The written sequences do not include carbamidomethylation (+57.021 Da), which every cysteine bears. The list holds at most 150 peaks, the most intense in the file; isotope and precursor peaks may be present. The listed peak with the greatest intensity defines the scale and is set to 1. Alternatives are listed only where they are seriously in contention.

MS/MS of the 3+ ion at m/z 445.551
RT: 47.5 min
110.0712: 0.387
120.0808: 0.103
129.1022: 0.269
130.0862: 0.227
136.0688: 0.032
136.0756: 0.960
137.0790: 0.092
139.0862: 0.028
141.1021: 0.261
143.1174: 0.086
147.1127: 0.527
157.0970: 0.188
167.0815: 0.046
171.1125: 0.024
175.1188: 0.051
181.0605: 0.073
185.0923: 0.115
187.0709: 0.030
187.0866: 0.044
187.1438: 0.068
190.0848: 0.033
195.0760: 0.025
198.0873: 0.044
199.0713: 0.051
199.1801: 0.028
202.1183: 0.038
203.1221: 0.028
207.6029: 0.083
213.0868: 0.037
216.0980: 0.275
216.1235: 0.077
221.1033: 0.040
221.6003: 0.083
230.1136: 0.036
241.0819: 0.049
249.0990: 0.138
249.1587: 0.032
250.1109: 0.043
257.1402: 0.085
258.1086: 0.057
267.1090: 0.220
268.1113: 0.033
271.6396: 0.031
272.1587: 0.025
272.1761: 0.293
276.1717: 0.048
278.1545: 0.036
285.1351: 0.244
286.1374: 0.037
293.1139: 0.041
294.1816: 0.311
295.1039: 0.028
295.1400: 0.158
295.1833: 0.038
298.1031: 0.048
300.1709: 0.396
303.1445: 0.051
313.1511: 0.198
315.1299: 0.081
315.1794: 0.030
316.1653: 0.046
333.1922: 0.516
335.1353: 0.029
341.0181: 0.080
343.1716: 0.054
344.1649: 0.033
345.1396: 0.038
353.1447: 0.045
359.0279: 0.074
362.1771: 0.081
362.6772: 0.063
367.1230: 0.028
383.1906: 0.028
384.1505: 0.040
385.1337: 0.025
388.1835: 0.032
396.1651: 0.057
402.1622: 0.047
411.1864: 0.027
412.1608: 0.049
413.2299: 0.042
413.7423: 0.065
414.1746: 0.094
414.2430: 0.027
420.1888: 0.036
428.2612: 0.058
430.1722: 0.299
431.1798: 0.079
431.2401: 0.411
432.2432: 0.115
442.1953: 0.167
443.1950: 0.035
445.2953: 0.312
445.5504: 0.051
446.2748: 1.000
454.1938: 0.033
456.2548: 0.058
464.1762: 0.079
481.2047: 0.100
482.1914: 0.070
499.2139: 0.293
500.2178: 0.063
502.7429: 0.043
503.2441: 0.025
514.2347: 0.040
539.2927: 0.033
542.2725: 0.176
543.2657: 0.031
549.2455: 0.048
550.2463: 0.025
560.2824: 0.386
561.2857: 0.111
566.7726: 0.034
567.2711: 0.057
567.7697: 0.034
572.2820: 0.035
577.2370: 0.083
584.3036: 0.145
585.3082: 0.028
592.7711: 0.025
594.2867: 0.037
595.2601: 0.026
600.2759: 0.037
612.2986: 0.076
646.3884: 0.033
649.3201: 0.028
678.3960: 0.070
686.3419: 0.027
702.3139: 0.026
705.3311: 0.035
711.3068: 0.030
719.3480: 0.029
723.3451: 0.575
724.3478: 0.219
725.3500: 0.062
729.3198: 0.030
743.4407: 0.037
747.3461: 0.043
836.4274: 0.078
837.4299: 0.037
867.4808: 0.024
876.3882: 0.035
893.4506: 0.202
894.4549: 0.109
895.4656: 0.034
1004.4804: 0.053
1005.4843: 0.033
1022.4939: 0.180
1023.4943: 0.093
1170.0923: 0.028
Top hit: PSQEGLYEHFK
Confidence: 0.99
Modified residues: none
Elemental formula: C61H87N15O19
Monoisotopic mass: 1333.6303 Da
Intensity explained: 65%
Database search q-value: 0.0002
Neutral mass: 1333.631 Da
Order not fixed by the main ion series: P1-S2
Explained peaks:
- 147.1127: y1
- 294.1816: y2
- 431.2401: y3
- 216.1235: y3²⁺
- 560.2824: y4
- 723.3451: y5
- 362.1771: y5²⁺
- 836.4274: y6
- 893.4506: y7
- 1022.4939: y8
- 185.0923: b2
- 313.1511: b3
- 442.1953: b4
- 499.2139: b5
- 612.2986: b6
- 129.1022: y1-H2O
- 130.0862: y1-NH3
- 276.1717: y2-H2O
- 413.2299: y3-H2O
- 542.2725: y4-H2O
- 271.6396: y4-H2O²⁺
- 705.3311: y5-H2O
- 1004.4804: y8-H2O
- 502.7429: y8-H2O²⁺
- 566.7726: y9-H2O²⁺
- 567.2711: y9-NH3²⁺
- 167.0815: b2-H2O
- 295.1400: b3-H2O
- 481.2047: b5-H2O
- 482.1914: b5-NH3
- 594.2867: b6-H2O
- 157.0970: a2
- 584.3036: a6
- 445.5504: parent³⁺
- 143.1174: internal GL-CO
- 171.1125: internal GL
- 187.0709: internal EG
- 198.0873: internal SQ-H2O
- 216.0980: internal SQ
- 230.1136: internal QE-CO
- 249.0990: internal EH-H2O
- 257.1402: internal HF-CO
- 258.1086: internal QE
- 267.1090: internal EH
- 285.1351: internal HF
- 293.1139: internal YE
- 315.1299: internal QEG
- 345.1396: internal SQE
- 396.1651: internal EHF-H2O
- 402.1622: internal SQEG
- 412.1608: internal YEH-H2O
- 414.1746: internal EHF
- 430.1722: internal YEH
- 577.2370: internal YEHF
- 110.0712: imm(H)
- 120.0808: imm(F)
- 136.0756: imm(Y)
- 137.0790: imm(Y) isotope
- 268.1113: internal EH isotope
- 286.1374: internal HF isotope
- 295.1833: y2 isotope
- 362.6772: y5²⁺ isotope
- 431.1798: internal YEH isotope
- 432.2432: y3 isotope
- 443.1950: b4 isotope
- 500.2178: b5 isotope
- 503.2441: y8-H2O²⁺ isotope
- 561.2857: y4 isotope
- 567.7697: y9-NH3²⁺ isotope
- 585.3082: a6 isotope
- 724.3478: y5 isotope
- 725.3500: y5 2nd isotope
- 837.4299: y6 isotope
- 894.4549: y7 isotope
- 895.4656: y7 2nd isotope
- 1005.4843: y8-H2O isotope
- 1023.4943: y8 isotope

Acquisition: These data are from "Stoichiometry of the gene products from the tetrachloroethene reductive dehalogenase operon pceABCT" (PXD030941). The sample analysed here came from Dehalobacter restrictus. The proteins had been digested by trypsin. The mass spectrometer used was Orbitrap Exploris 480, with HCD as the fragmentation method.